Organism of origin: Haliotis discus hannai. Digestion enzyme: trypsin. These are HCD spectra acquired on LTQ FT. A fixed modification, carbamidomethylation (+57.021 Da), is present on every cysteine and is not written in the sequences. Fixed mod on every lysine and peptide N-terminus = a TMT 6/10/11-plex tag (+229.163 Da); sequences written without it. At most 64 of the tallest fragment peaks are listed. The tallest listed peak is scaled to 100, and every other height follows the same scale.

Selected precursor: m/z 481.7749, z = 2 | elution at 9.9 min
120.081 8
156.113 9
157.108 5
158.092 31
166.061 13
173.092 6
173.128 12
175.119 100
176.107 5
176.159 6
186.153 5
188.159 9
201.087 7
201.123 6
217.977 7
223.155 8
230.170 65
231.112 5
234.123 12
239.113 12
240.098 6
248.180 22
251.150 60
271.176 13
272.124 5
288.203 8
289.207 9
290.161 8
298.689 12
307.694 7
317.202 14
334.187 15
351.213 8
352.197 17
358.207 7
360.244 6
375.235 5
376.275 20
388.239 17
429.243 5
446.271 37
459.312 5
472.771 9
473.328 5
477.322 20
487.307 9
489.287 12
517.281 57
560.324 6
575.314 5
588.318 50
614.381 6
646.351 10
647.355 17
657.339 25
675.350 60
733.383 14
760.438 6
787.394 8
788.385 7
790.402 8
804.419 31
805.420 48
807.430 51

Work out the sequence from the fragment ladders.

From precursor m/z 481.7749 and charge 2+, the neutral mass comes to 961.535 Da.

y ladder from the C-terminus, baseline water + proton = 19.018:
y1 175.119: +156.101 = R
y2 288.203: +113.084 = L/I
y3 375.235: +87.032 = S
y4 446.271: +71.036 = A
y5 575.314: +129.043 = E
y6 646.351: +71.037 = A
Subtract the last y ion from the whole peptide (MH+): 316.19 = S with the terminal +229.16

Series: b; read from: N-terminus; start: a proton (1.007):
b1 317.202: +316.195 = S with the terminal +229.16
b2 388.239: +71.037 = A
b3 517.281: +129.042 = E
b4 588.318: +71.037 = A
b5 675.350: +87.032 = S
MH+ less water exceeds the last b ion by 269.18, corresponding to possibly L/I + R

Assigned peptide SAEASLR, theoretical mass 961.540 Da. The masses do not tell L from I, so that choice is not read from the ladders.

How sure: 0.99
Annotation:
- 175.12: y1
- 230.17: whole tag
- 675.35: b5
- 517.28: b3
- 588.32: b4
- 446.27: y4
- 158.09: y1-17
- 657.34: b5-18
- 388.24: b2
- 647.36: a5
- 317.20: b1
- 271.18: y2-17
- 173.13: internal SL-28
- 489.29: a3
- 646.35: y6
- 472.77: precursor-18(2+)
- 289.21: a1
- 288.20: y2
- 201.09: internal AE
- 358.21: y3-17
- 560.32: a4
- 360.24: a2
- 173.09: internal AE-28
- 201.12: internal SL
- 575.31: y5
- 375.24: y3
- 272.12: internal AEA
- 157.11: y1-18
- 429.24: y4-17